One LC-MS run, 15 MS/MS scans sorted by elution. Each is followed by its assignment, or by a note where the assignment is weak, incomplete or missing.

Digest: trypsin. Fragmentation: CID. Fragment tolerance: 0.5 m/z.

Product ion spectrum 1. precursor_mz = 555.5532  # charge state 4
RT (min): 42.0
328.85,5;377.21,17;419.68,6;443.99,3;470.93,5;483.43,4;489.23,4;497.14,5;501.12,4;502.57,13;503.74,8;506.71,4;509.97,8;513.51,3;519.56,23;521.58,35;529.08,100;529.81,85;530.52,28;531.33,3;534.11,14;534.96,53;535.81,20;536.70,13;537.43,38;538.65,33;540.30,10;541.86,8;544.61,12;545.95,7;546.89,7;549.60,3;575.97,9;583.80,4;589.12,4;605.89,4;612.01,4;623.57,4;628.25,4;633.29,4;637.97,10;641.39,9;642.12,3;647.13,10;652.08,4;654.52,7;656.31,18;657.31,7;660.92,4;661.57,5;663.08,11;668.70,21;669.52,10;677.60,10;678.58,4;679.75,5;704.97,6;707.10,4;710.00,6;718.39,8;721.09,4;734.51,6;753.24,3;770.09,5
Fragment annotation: no ion series assigned
First choice: no reliable match

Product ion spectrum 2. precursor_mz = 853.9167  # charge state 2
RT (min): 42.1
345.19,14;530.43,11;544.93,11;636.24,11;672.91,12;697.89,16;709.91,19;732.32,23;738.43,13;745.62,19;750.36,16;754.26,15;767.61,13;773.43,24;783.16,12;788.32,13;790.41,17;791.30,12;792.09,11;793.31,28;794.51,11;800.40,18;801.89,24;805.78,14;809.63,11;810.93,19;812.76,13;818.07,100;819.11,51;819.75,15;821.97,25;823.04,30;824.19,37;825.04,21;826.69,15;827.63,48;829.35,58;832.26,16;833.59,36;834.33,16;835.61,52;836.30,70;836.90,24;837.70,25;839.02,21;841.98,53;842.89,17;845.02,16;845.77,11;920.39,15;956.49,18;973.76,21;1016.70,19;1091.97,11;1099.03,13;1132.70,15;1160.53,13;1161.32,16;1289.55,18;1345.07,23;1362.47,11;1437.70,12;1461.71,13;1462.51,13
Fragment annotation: no ion series assigned
First choice: no confident match

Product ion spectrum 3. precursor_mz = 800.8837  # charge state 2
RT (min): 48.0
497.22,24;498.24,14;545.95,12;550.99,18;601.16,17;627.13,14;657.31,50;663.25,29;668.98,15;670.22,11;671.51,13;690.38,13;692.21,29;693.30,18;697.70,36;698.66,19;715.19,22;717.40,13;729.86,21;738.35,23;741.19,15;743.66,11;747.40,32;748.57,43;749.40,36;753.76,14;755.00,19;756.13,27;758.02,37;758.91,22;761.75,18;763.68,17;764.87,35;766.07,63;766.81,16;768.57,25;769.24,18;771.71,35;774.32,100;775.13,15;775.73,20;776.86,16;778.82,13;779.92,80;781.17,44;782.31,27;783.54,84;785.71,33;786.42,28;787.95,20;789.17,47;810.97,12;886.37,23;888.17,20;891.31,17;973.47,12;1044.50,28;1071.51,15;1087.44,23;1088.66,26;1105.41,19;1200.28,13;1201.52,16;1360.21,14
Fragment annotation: y12++ or a6+ = 657.31, y6+ = 692.21, y13++ = 743.66, b8-H2O+ = 891.31, y9+ = 973.47, y10+ or b10-H2O+ = 1087.44, b10+ = 1105.41
First choice: DD[+57.0215]ILNGSHPVSFDK [doubtful, 15%]; else [+57.0215]-DDILNGSHPVSFDK [doubtful, 15%]; else D[+57.0215]DILNGSHPVSFDK [doubtful, 5%]; else something else [leaning, 65%]
Localization is not certain.

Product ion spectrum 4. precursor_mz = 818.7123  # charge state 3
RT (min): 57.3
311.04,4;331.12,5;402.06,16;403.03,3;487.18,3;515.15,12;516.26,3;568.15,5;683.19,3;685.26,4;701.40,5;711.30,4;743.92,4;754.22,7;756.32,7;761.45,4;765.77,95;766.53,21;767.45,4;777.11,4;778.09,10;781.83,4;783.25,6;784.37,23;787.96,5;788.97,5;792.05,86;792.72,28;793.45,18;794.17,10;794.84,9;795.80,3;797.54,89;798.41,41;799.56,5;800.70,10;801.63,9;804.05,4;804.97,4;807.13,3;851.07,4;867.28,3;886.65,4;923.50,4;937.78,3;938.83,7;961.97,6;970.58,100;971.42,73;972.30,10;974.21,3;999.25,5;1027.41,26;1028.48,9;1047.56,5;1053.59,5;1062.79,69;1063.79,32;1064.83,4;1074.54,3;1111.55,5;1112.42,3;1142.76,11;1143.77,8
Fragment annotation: b2+ = 331.12, b3+ = 402.06, b3+ 13C = 403.03, b4+ = 515.15, b4+ 13C = 516.26, y4+ = 568.15, y5+ = 683.19, b11++ = 701.40, y6+ = 754.22, b13++ = 794.17, b14++ = 851.07, y7+ = 867.28, y16++ = 970.58, y17++ = 1027.41, y18++ = 1062.79, y19++ = 1142.76
First choice: [+57.0215]-LC[+57.0215]AIPNLRENYGELADC[+57.0215]C[+57.0215]TK [tentative, 40%]; else something else [tentative, 60%]

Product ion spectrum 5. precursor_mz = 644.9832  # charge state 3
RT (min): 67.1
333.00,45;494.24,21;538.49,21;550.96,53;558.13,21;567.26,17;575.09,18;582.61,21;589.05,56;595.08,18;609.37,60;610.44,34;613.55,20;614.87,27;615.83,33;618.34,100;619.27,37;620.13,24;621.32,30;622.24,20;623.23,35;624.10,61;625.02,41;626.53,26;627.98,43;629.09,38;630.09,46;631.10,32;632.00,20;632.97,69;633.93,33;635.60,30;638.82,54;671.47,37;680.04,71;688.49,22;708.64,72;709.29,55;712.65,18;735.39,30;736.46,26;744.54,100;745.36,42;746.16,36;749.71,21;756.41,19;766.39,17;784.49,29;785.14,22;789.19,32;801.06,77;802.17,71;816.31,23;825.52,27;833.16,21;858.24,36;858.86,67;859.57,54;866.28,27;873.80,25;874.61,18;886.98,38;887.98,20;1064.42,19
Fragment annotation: b3+ = 333.00, y8++ = 494.24, y9++ = 550.96, b5+ = 575.09, y5+ = 589.05, b10++ = 623.23, prec-H2O+++ = 638.82, y11++ = 680.04, y12++ = 744.54, y7-NH3+ = 785.14, y13++ = 801.06, b7+ = 833.16, y14++ = 858.86, y15++ = 886.98
First choice: C[+57.0215]GDLEEELK[+57.0215]NVTNNLK [leaning, 70%]; else something else [doubtful, 30%]

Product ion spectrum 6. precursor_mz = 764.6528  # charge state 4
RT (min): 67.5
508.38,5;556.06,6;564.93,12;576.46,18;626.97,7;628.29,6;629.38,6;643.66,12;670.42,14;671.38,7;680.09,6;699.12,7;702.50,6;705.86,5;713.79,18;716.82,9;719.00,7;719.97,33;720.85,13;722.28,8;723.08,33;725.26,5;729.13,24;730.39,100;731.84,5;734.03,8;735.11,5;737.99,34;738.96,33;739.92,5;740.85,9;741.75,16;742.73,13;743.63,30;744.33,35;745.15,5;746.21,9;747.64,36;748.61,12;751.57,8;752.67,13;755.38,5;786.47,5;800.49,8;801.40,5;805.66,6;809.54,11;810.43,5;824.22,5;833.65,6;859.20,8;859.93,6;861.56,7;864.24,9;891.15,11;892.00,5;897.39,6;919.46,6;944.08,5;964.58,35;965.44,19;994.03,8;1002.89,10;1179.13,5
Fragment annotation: b11++ = 564.93, y11++ = 576.46, y18+++ = 643.66, y13++ = 670.42, y14++ = 719.97, b7+ = 786.47, b15-H2O++ = 800.49, b15++ or b24+++ = 809.54, y16++ = 833.65, b16++ = 859.20, y17++ = 891.15, y18++ = 964.58, y23++ = 1179.13
First choice: SRTQLISDGGIFDQVVSTGGGGH[+57.0215]VQLLTR [leaning, 65%]; else something else [doubtful, 35%]

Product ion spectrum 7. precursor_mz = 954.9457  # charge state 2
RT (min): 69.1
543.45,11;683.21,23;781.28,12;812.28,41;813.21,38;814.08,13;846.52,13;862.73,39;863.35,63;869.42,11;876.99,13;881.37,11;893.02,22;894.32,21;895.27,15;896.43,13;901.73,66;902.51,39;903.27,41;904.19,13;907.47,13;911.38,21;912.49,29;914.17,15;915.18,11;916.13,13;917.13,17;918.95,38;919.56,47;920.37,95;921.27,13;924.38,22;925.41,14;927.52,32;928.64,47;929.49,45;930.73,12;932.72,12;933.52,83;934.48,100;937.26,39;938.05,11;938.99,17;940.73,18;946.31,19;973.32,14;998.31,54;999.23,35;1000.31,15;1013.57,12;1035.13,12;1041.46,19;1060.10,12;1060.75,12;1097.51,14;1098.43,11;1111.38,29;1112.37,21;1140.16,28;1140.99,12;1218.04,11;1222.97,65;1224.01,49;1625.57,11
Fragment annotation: y5+ = 683.21, b8-NH3+ = 781.28, y6+ = 812.28, y14++ = 863.35, b9-NH3+ = 894.32, b9-NH3+ 13C = 895.27, b9+ = 911.38, y15++ = 919.56, y7+ = 998.31, y7+ 13C = 999.23, b10+ = 1097.51, b10+ 13C = 1098.43, y8+ = 1111.38, y8+ 13C = 1112.37, y13+ = 1625.57
First choice: AIVGN[+0.9840]NDLLWEDYEEK [tentative, 45%]; else AIVGNN[+0.9840]DLLWEDYEEK [tentative, 40%]; else something else [doubtful, 15%]
Localization is not certain.

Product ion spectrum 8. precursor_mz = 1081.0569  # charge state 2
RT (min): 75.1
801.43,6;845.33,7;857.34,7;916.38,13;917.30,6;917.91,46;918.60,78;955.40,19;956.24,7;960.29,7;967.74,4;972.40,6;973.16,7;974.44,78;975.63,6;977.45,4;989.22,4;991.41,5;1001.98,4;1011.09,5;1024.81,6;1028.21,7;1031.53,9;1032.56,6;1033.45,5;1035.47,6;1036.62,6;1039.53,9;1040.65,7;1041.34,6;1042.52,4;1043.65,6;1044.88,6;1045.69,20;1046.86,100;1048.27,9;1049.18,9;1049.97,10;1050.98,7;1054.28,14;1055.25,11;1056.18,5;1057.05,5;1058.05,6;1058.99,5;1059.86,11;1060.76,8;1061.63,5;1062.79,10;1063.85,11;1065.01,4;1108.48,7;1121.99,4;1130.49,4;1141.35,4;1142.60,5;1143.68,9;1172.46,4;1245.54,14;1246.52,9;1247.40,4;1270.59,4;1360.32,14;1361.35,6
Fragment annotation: y7+ = 801.43, b7+ = 857.34, y8+ = 916.38, y8+ 13C = 917.30, y9+ = 1031.53, y9+ 13C = 1032.56, b9+ = 1130.49, b10+ = 1245.54, b10+ 13C = 1246.52, b11+ = 1360.32, b11+ 13C = 1361.35
First choice: IETELRDIC[+57.0215]N[+0.9840]DVLSLLEK [tentative, 60%]; else something else [tentative, 40%]

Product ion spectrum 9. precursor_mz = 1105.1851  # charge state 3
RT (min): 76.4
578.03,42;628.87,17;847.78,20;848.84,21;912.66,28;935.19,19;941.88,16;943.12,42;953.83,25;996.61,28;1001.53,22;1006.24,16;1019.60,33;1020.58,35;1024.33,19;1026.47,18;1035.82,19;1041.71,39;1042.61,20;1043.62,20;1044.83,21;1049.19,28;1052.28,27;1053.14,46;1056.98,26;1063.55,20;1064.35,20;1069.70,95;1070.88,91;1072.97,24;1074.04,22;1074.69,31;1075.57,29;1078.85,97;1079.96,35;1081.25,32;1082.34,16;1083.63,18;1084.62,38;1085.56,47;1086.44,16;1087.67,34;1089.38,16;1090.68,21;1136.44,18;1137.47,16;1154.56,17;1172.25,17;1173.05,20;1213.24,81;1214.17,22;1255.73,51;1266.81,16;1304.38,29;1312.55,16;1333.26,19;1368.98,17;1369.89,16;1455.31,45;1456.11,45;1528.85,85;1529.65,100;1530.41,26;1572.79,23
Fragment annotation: y10++ = 578.03, y15++ = 847.78, y16++ = 912.66, y27+++ = 1019.60, y18++ = 1041.71, y10+ = 1154.56, y11+ = 1255.73, y26++ = 1455.31, y27++ = 1528.85
First choice: [+57.0215]-LSFGDDIEQAVEEEPVQDTPPTELHFGEK [doubtful, 30%]; else something else [leaning, 70%]

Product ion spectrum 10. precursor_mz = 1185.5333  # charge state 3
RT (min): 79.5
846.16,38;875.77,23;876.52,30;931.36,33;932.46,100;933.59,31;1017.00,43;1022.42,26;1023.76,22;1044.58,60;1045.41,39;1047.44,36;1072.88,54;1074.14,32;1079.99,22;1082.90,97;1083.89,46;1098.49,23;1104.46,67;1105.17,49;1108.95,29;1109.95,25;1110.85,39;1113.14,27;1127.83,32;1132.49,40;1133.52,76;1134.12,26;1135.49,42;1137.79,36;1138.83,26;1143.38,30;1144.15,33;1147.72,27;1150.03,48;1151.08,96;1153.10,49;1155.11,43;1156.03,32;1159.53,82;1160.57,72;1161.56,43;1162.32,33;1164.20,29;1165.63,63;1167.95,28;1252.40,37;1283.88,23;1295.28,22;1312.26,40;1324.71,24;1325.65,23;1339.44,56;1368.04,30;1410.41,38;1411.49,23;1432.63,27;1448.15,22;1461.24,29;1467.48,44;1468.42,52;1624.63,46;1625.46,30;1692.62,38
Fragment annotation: y15++ = 846.16, b15++ = 875.77, b16++ = 932.46, y19++ = 1044.58, b19++ = 1072.88, b20++ = 1108.95, b21++ = 1144.15, b24++ = 1324.71, y11+ = 1339.44, y12+ = 1410.41, y12+ 13C = 1411.49, b12+ = 1467.48, b29++ = 1624.63
First choice: [+57.0215]-AHC[+57.0215]LSEVEHDTMPADLPAIAADFVEDQEVC[+57.0215]K [doubtful, 15%]; else AHC[+57.0215]LSEVEH[+57.0215]DTMPADLPAIAADFVEDQEVC[+57.0215]K [doubtful, 5%]; else AH[+57.0215]C[+57.0215]LSEVEHDTMPADLPAIAADFVEDQEVC[+57.0215]K [doubtful, 5%]; else something else [leaning, 75%]
Localization is not certain.

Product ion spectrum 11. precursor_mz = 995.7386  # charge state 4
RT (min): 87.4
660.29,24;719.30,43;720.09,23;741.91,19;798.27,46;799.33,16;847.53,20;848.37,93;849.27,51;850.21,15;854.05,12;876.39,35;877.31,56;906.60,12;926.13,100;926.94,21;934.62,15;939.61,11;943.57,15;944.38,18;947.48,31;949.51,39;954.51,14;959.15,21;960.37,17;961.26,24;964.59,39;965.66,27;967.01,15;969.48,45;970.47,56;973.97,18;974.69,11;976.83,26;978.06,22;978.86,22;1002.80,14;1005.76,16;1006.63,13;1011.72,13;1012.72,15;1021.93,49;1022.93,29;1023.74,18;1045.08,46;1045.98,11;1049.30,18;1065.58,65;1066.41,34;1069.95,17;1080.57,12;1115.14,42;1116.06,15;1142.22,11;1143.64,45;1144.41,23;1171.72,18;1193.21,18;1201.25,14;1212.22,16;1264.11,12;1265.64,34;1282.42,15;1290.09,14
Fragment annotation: no ion series assigned
First choice: unassigned

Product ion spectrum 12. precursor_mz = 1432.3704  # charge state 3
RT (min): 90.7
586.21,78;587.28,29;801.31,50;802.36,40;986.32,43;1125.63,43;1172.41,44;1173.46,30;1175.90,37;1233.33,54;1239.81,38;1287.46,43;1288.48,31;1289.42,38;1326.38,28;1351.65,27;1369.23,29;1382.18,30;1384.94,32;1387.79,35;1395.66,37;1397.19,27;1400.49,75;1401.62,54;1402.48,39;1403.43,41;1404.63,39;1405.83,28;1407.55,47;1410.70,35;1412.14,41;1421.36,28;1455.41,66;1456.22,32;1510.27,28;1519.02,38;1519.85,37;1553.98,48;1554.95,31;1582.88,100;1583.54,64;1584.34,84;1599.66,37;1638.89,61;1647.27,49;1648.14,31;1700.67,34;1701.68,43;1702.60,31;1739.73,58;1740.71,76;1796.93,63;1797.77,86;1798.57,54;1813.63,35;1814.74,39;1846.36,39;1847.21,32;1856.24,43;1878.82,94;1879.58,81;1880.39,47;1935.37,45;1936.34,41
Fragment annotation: y5+ = 586.21, y5+ 13C = 587.28, y8+ = 801.31, y11+ = 1172.41, y11+ 13C = 1173.46, y12+ = 1287.46, y12+ 13C = 1288.48, y26-H2O++ = 1351.65, y13+ = 1400.49, y13+ 13C = 1401.62, y29++ = 1519.02, y30++ = 1553.98, y31++ = 1582.88, y15+ = 1599.66, y32++ = 1647.27, y16+ = 1700.67, y16+ 13C = 1701.68, y33++ = 1739.73, y34++ = 1796.93, y17+ = 1813.63, y17+ 13C = 1814.74, b35-H2O++ = 1846.36, y35++ = 1878.82, y36++ = 1935.37
First choice: QGQIIYNWQGAQSTQDEVAASAILTAQLDEELGGTPVQSR plus a sodium ion in place of a proton (+21.982 Da), site not determined [tentative, 40%]; else something else [tentative, 60%]

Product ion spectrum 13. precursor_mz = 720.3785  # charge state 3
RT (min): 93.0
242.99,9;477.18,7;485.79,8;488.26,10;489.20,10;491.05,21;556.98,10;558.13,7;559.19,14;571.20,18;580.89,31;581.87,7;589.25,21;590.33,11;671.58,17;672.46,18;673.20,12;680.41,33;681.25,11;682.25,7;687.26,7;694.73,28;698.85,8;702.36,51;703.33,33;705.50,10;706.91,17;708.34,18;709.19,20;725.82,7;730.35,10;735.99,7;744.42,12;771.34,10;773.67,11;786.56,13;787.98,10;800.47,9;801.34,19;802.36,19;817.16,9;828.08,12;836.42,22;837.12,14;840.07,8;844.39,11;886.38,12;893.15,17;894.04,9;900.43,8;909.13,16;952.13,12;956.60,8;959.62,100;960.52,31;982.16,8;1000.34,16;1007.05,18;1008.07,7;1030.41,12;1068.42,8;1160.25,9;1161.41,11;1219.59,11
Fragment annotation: y4+ = 488.26, b4+ = 556.98, y5+ = 559.19, y10++ = 580.89, y6+ = 672.46, y12++ = 680.41, b11++ = 694.73, b12++ = 744.42, y7+ = 771.34, b14++ = 836.42, y8+ = 886.38, b15++ = 893.15, b7+ = 900.43, y9+ = 1000.34, b17++ = 1007.05
First choice: [+57.0215]-IEKELETVC[+57.0215]NDVLALLDK [tentative, 45%]; else IEKE[+57.0215]LETVC[+57.0215]NDVLALLDK [doubtful, 10%]; else IEKELE[+57.0215]TVC[+57.0215]NDVLALLDK [doubtful, 10%]; else IEK[+57.0215]ELETVC[+57.0215]NDVLALLDK [doubtful, 5%]; else something else [doubtful, 30%]
Localization is not certain.

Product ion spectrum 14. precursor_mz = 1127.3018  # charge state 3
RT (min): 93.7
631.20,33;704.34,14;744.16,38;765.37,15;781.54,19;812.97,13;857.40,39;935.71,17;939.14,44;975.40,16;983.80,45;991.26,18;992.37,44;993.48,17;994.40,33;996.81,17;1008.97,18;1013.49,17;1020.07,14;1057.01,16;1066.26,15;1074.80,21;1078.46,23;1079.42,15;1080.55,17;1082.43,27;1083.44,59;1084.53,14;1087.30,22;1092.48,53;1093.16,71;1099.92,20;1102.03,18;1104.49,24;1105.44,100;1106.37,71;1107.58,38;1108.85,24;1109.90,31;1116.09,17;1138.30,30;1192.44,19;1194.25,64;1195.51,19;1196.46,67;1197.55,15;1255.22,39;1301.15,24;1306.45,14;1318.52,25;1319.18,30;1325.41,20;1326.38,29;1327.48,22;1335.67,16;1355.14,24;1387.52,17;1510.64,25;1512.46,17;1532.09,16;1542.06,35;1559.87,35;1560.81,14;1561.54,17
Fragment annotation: y5+ = 631.20, y6+ = 744.16, y7+ = 857.40, b9-NH3+ = 975.40, b9+ = 992.37, b9+ 13C = 993.48, y17++ = 996.81, y9+ = 1082.43, b20++ = 1092.48, b10+ = 1105.44, b10+ 13C = 1106.37, y21++ = 1194.25, y10+ = 1196.46, b24++ = 1318.52, y13+ = 1510.64, b28++ = 1559.87
First choice: QVIQQNPALLPALLQQLGQENPQLLQQISR picked at isotope +1 [leaning, 75%]; else something else [doubtful, 25%]

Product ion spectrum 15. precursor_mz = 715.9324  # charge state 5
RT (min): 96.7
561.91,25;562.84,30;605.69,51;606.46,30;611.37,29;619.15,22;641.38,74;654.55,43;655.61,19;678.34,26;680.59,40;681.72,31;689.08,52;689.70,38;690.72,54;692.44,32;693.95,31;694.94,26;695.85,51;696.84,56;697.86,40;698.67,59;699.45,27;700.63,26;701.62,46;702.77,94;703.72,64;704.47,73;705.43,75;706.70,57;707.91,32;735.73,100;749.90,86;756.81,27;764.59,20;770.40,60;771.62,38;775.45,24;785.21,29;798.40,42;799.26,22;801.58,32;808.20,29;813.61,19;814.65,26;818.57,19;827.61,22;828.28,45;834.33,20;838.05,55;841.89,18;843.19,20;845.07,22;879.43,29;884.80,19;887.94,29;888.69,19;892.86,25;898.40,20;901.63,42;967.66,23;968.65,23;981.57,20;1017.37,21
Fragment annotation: y15++ = 901.63, y16++ = 981.57
First choice: LNGTDPEDVIRNAFAC[+57.0215]FDEEASGFIHEDHLR picked at isotope +1 [tentative, 60%]; else LN[+0.9840]GTDPEDVIRNAFAC[+57.0215]FDEEASGFIHEDHLR [doubtful, 25%]; else something else [doubtful, 15%]
A deamidated peptide is hard to tell from a heavier isotope of the unmodified one.